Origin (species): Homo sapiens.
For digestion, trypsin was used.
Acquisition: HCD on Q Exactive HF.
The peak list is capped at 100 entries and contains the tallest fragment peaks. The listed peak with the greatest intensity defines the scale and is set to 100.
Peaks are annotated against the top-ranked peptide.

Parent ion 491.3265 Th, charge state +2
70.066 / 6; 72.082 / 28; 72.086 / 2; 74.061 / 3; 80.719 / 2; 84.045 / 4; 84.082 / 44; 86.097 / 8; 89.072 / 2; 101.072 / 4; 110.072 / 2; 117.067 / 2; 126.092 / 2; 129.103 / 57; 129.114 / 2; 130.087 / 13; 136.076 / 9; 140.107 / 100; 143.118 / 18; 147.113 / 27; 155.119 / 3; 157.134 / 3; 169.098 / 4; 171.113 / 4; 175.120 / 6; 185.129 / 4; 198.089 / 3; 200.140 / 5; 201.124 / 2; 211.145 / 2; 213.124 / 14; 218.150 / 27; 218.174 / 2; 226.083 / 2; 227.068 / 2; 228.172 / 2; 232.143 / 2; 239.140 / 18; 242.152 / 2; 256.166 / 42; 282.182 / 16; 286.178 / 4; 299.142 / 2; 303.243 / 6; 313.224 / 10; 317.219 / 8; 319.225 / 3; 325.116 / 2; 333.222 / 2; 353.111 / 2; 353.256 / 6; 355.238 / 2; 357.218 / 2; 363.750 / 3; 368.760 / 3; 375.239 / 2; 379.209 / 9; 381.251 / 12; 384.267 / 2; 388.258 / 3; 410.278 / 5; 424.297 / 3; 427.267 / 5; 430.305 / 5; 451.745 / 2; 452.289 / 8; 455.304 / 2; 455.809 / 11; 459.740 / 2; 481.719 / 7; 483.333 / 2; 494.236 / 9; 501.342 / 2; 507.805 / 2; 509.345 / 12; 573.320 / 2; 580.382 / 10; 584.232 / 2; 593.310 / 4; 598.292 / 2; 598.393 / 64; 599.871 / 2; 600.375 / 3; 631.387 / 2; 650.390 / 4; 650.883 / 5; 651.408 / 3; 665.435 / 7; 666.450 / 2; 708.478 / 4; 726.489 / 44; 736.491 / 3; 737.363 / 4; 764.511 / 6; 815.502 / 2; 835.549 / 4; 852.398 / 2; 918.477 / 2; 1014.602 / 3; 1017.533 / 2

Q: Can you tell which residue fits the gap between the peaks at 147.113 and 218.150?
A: Spacing 71.037 -> alanine (A), residue mass 71.037.

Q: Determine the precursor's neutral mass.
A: 980.638 Da, the result of (m/z minus 1.00728) times 2.

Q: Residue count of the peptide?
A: Number of residues: 9.

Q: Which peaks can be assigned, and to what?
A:
ion	m/z
y1	147.113
y2	218.150
y3	317.219
y4	430.305
y5	501.342
y6	598.393
y7	726.489
y7(2+)	363.750
y8(2+)	455.809
b2	256.166
b3	384.267
b6	665.435
b6(2+)	333.222
b7	764.511
b8	835.549
y1-H2O	129.103
y1-NH3	130.087
y2-H2O	200.140
y2-NH3	201.124
y7-NH3(2+)	355.238
b2-NH3	239.140
a2	228.172
int(PAL)	282.182
int(PALV)	381.251
int(K[+56.0262]KP)	410.278
int(PALVA)	452.289
imm(P)	70.066
imm(V)	72.082
imm(K-NH3)	84.082
imm(L/I)	86.097

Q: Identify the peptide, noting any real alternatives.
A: AK[+56.0262]KPALVAK
Confidence in the match: 90%
Close rivals: none

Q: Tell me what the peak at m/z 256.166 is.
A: The ion at m/z 256.166 is b2, corresponding to the first 2 residues (AK), charge 1+.

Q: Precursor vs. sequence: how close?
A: The m/z calculates to 491.3264, so the error is +0.2 ppm.